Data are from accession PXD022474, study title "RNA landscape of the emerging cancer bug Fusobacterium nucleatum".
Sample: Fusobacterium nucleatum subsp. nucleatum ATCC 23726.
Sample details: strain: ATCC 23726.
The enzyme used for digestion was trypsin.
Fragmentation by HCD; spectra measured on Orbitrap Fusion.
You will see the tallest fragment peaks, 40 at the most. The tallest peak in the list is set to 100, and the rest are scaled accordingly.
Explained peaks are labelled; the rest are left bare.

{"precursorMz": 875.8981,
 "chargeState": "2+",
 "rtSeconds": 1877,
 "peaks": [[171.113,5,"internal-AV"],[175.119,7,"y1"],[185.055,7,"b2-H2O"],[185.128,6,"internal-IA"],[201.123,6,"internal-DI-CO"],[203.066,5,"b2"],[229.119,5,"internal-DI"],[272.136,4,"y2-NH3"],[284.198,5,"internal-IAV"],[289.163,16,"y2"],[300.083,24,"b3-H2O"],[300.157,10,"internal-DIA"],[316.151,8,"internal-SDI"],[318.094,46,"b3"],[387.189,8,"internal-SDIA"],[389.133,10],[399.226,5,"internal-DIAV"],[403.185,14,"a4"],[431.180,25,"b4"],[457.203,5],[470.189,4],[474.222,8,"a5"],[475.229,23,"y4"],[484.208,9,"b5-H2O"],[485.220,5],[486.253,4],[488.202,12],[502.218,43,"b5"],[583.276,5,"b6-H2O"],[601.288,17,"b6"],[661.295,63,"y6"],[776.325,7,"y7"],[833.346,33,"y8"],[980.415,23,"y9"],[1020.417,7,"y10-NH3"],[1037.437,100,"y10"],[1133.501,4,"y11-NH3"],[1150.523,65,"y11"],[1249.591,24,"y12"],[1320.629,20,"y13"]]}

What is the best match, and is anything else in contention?
DSDIAVLGFGDGEGENR (confidence 99%)

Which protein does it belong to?
Cell division protein FtsZ (ftsZ, D5RBA6), residues 217 to 233.

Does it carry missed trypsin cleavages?
No.